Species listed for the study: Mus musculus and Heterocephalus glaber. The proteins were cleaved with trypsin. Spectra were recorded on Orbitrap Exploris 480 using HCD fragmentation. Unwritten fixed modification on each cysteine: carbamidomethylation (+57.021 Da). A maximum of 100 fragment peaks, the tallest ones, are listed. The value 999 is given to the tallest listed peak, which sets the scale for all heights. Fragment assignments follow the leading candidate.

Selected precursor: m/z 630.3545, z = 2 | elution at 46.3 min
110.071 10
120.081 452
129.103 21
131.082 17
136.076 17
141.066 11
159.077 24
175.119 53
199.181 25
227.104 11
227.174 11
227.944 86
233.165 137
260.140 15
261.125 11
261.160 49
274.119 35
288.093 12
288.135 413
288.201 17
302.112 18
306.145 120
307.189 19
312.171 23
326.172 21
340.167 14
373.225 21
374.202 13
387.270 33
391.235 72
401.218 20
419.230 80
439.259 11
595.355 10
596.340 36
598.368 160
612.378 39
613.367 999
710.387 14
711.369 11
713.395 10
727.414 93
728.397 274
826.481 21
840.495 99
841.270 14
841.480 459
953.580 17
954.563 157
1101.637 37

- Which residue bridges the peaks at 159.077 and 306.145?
  With a residue mass of 147.068, phenylalanine (F) matches the gap of 147.068.

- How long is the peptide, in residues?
  It contains 11 residues.

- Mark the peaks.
  m/z 175.119: y1 +R
m/z 288.201: y2 +L
m/z 387.270: y3 +V
m/z 841.480: y7
m/z 954.563: y8 +I
m/z 1101.637: y9 +F
m/z 159.077: b2 +SA
m/z 306.145: b3 +F
m/z 419.230: b4 +I
m/z 141.066: b2-H2O
m/z 288.135: b3-H2O
m/z 401.218: b4-H2O
m/z 131.082: a2
m/z 391.235: a4
m/z 233.165: int(FI-CO)
m/z 261.160: int(FI)
m/z 326.172: int(PVE)
m/z 439.259: int(IPVE)
m/z 120.081: F immonium

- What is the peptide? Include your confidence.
  SAFIPVEEVLR (near certain)

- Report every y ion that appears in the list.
  y1, y2, y3, y7, y8 and y9.